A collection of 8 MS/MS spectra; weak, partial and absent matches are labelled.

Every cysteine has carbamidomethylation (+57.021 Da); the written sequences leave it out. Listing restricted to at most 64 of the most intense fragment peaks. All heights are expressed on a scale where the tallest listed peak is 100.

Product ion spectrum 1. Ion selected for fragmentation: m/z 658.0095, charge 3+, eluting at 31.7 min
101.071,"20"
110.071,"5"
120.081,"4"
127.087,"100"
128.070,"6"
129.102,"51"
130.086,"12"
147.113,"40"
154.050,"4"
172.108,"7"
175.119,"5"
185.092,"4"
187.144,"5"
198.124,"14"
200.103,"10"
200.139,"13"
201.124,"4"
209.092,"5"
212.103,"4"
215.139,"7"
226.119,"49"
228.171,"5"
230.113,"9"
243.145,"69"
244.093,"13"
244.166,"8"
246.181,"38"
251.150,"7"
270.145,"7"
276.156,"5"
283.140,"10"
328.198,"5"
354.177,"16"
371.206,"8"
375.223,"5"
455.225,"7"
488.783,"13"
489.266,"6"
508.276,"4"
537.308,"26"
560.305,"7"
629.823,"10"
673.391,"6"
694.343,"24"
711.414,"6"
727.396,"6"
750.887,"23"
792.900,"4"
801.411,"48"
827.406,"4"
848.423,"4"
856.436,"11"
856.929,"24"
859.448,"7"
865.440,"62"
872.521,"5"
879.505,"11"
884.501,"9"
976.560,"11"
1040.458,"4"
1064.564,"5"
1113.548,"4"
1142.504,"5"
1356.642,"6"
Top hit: (carb)-AKQTLENERGELANEVK (confidence 99%)
Formula: C81H138N26O31
Annotation: 147.113 [y1 +K] | 246.181 [y2 +V] | 375.223 [y3 +E] | 489.266 [y4 +N] | 560.305 [y5 +A] | 673.391 [y6 +L] | 859.448 [y8 +GE] | 508.276 [y9²⁺ +R] | 629.823 [y11²⁺ +NE] | 694.343 [y12²⁺ +E] | 750.887 [y13²⁺ +L] | 801.411 [y14²⁺ +T] | 865.440 [y15²⁺ +Q] | 243.145 [b2 +(carb)-AK] | 371.206 [b3 +Q] | 129.102 [y1-H2O] | 130.086 [y1-NH3] | 228.171 [y2-H2O] | 792.900 [y14-NH3²⁺] | 856.436 [y15-H2O²⁺] | 856.929 [y15-NH3²⁺] | 226.119 [b2-NH3] | 354.177 [b3-NH3] | 455.225 [b4-NH3] | 187.144 [internal TL-CO] | 212.103 [internal QT-H2O] | 215.139 [internal TL] | 230.113 [internal QT] | 244.093 [internal EN] | 101.071 [imm Q]

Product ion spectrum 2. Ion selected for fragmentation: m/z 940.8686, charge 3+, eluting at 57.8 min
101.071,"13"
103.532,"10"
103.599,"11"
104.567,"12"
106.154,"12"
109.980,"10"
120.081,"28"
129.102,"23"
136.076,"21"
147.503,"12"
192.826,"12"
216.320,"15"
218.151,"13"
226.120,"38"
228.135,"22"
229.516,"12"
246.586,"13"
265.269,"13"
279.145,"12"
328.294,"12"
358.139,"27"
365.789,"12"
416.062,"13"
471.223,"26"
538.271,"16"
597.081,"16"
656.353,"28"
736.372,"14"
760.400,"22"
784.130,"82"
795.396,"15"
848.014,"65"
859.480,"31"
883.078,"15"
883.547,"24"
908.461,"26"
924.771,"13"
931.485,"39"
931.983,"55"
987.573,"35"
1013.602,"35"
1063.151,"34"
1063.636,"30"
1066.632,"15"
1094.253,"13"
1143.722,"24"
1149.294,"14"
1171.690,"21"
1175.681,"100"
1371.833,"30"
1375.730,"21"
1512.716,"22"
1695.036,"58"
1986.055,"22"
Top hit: INQDPQVM(ox)LAPLISIALKVSQLQER (confidence 90%)
Formula: C124H214N34O38S
Annotation: 760.400 [y6] | 859.480 [y7 +V] | 987.573 [y8 +K] | 1171.690 [y10 +AL] | 1371.833 [y12 +SI] | 1695.036 [y15 +PLI] | 848.014 [y15²⁺] | 883.547 [y16²⁺ +A] | 1013.602 [y18²⁺ +M(ox)L] | 1063.151 [y19²⁺ +V] | 1175.681 [y21²⁺ +PQ] | 228.135 [b2 +IN] | 471.223 [b4 +QD] | 795.396 [b7 +PQV] | 656.353 [y5-NH3] | 358.139 [internal NQD] | 101.071 [imm Q]

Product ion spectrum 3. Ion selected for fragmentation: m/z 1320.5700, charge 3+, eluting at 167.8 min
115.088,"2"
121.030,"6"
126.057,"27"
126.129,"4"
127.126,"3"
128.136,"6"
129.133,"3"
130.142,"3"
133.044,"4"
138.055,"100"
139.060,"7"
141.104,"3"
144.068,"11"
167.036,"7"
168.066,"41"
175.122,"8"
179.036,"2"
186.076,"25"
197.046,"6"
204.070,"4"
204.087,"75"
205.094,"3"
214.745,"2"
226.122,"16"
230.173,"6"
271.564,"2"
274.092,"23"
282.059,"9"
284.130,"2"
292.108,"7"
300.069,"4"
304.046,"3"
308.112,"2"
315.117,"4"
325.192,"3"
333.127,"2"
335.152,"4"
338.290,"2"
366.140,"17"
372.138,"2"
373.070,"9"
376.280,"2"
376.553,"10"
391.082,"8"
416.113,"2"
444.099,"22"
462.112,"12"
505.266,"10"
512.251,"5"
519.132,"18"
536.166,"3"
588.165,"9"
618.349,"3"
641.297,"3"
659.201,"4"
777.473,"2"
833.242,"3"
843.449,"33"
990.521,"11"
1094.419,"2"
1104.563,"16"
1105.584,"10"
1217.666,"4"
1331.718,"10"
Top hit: (ac)-CCSAGCATFCSLPNDKEGSCPQVNINFPQLGLCR (confidence 60%)
Annotation: 175.122 [y1 +R] | 335.152 [y2 +C] | 505.266 [y4 +GL] | 618.349 [y5 +L] | 843.449 [y7 +PQ] | 990.521 [y8 +F] | 1104.563 [y9 +N] | 1217.666 [y10 +I] | 1331.718 [y11 +N] | 133.044 [imm C(cam)]

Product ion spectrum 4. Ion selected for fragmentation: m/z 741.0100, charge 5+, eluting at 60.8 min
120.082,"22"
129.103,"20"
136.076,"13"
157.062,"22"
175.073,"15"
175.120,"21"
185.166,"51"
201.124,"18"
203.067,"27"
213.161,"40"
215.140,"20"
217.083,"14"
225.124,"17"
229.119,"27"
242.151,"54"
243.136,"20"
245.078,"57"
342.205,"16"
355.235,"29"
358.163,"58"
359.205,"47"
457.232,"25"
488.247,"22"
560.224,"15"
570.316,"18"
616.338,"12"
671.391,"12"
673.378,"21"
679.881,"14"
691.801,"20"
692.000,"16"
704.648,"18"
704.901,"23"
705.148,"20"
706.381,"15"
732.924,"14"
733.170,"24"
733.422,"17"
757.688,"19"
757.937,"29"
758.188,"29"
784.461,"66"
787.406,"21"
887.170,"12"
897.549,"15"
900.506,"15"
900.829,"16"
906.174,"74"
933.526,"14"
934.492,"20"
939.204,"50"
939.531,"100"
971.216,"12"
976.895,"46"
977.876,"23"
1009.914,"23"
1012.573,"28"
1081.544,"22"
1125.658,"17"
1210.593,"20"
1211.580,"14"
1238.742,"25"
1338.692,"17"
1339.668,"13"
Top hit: SDIDEIVLVGGSTRIPKIQQLVKEFFNGKEPSR via the M+1 peak (confidence 90%)
Formula: C165H271N45O51
Annotation: 175.120 [y1 +R] | 359.205 [y3 +PS] | 488.247 [y4 +E] | 616.338 [y5 +K] | 673.378 [y6 +G] | 225.124 [y6³⁺] | 787.406 [y7 +N] | 934.492 [y8 +F] | 1081.544 [y9 +F] | 1210.593 [y10 +E] | 1338.692 [y11 +K] | 887.170 [y23³⁺] | 906.174 [y24³⁺ +G] | 939.204 [y25³⁺ +V] | 976.895 [y26³⁺ +L] | 1009.914 [y27³⁺ +V] | 203.067 [b2 +SD] | 560.224 [b5 +IDE] | 175.073 [a2] | 342.205 [internal EIV] | 358.163 [internal IDE] | 457.232 [internal DEIV] | 120.082 [imm F] | 939.531 [y25³⁺ M+1]

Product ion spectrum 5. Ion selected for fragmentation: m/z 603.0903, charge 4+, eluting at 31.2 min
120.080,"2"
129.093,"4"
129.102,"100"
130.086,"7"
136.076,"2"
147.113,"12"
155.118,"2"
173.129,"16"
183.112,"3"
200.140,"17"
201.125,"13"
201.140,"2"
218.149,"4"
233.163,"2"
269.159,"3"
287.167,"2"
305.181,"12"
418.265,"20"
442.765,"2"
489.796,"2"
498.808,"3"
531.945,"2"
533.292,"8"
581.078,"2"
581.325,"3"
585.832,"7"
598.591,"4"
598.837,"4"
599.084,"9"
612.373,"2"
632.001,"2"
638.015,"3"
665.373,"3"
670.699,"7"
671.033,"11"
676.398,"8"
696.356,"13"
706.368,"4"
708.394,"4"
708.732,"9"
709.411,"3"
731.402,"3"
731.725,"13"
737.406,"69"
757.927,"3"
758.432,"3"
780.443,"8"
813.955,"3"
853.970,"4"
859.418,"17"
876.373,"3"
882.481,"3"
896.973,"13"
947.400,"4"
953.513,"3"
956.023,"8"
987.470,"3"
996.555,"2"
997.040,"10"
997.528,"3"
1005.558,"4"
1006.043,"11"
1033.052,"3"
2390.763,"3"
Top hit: AKSIVFHRKKNLQYYDISAK (confidence 99%)
Formula: C111H177N31O29
Annotation: 147.113 [y1 +K] | 218.149 [y2 +A] | 305.181 [y3 +S] | 418.265 [y4 +I] | 533.292 [y5 +D] | 696.356 [y6 +Y] | 859.418 [y7 +Y] | 987.470 [y8 +Q] | 813.955 [y13²⁺] | 882.481 [y14²⁺ +H] | 956.023 [y15²⁺ +F] | 1005.558 [y16²⁺ +V] | 670.699 [y16³⁺] | 708.394 [y17³⁺ +I] | 737.406 [y18³⁺ +S] | 200.140 [b2 +AK] | 287.167 [b3 +S] | 731.402 [b18³⁺] | 129.102 [y1-H2O] | 130.086 [y1-NH3] | 201.125 [y2-NH3] | 997.040 [y16-NH3²⁺] | 183.112 [b2-NH3] | 269.159 [b3-H2O] | 598.591 [precursor-H2O⁴⁺] | 598.837 [precursor-NH3⁴⁺] | 120.080 [imm F] | 136.076 [imm Y] | 599.084 [precursor-NH3⁴⁺ M+1] | 671.033 [y16³⁺ M+1] | 708.732 [y17³⁺ M+1]

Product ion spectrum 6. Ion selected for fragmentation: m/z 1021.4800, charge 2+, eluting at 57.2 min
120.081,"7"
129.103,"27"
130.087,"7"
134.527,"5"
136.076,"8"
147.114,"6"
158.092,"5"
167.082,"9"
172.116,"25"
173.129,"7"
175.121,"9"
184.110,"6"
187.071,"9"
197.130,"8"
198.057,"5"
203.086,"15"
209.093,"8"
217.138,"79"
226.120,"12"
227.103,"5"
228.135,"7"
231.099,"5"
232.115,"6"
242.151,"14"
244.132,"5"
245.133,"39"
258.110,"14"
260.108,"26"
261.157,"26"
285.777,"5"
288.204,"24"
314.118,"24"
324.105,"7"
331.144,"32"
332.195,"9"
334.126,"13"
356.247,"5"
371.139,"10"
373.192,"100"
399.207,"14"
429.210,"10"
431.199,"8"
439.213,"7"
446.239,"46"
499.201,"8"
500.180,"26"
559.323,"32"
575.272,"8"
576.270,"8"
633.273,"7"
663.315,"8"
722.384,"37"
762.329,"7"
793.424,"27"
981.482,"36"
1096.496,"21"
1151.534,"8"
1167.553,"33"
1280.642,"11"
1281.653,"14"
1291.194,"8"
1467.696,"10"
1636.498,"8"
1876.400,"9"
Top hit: MIQMAGEIADGMAYLNANK via the M+1 peak (confidence 85%)
Formula: C86H141N23O28S3
Annotation: 147.114 [y1 +K] | 261.157 [y2 +N] | 332.195 [y3 +A] | 446.239 [y4 +N] | 559.323 [y5 +L] | 722.384 [y6 +Y] | 793.424 [y7 +A] | 981.482 [y9 +GM] | 1167.553 [y11 +AD] | 1280.642 [y12 +I] | 245.133 [b2 +MI] | 373.192 [b3 +Q] | 575.272 [b5 +MA] | 129.103 [y1-H2O] | 130.087 [y1-NH3] | 244.132 [y2-NH3] | 429.210 [y4-NH3] | 217.138 [a2] | 187.071 [internal GE] | 203.086 [internal MA] | 228.135 [internal LN] | 232.115 [internal QM-CO] | 242.151 [internal IQ] | 258.110 [internal AGE] | 260.108 [internal QM] | 331.144 [internal QMA] | 136.076 [imm Y] | 576.270 [b5 M+1] | 1281.653 [y12 M+1]

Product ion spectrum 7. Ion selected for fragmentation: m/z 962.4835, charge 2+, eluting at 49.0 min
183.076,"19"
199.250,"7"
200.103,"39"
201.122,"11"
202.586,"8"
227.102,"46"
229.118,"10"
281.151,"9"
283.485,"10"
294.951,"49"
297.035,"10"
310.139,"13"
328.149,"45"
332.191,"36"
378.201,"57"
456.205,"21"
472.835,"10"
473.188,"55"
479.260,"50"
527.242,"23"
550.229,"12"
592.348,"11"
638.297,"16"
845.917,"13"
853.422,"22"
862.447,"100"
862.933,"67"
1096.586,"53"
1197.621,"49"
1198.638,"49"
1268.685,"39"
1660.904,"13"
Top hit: AQPETQATSFGNVLFNAK via the M+1 peak (confidence 90%)
Formula: C85H131N23O28
Annotation: 332.191 [y3 +NAK] | 479.260 [y4 +F] | 592.348 [y5 +L] | 1096.586 [y10] | 1197.621 [y11 +T] | 1268.685 [y12 +A] | 862.447 [y16²⁺] | 200.103 [b2 +AQ] | 527.242 [b5 +PET] | 201.122 [y2-NH3] | 853.422 [y16-H2O²⁺] | 183.076 [b2-NH3] | 227.102 [internal PE] | 310.139 [internal PET-H2O] | 328.149 [internal PET] | 456.205 [internal QPET]

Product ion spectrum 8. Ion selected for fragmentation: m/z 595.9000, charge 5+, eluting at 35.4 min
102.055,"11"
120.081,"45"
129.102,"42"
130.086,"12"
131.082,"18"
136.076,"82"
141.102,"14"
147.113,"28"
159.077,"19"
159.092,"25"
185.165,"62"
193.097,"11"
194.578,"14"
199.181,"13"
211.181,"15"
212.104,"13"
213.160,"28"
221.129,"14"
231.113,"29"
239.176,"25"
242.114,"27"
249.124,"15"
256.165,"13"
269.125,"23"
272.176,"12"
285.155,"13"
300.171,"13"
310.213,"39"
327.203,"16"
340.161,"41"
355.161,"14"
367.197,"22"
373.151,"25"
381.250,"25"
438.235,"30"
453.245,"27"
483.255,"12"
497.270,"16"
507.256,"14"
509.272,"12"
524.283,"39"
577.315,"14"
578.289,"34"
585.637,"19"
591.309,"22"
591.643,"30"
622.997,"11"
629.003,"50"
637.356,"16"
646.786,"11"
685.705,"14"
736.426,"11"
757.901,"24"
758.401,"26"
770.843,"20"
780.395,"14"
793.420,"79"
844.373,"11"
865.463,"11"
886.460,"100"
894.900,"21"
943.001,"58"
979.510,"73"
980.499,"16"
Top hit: ASTPNGYDNGIIWATWKTRWYSMKK via the M+1 peak (confidence 60%) / ASTPN(deam)GYDNGIIWATWKTRWYSMKK (confidence 15%) / ASTPNGYDN(deam)GIIWATWKTRWYSMKK (confidence 15%)
Annotation, assuming the first: 147.113 [y1 +K] | 367.197 [y8³⁺] | 757.901 [y11²⁺ +TWK] | 793.420 [y12²⁺ +A] | 886.460 [y13²⁺ +W] | 591.309 [y13³⁺] | 943.001 [y14²⁺ +I] | 629.003 [y14³⁺] | 685.705 [y16³⁺ +GI] | 159.077 [b2 +AS] | 129.102 [y1-H2O] | 130.086 [y1-NH3] | 242.114 [b3-H2O] | 131.082 [a2] | 269.125 [internal PNG] | 285.155 [internal NGI] | 136.076 [imm Y] | 159.092 [imm W] | 591.643 [y13³⁺ M+1] | 758.401 [y11²⁺ M+1]

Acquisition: The sample was taken from Homo sapiens. The digestion used trypsin. The data were collected using HCD fragmentation.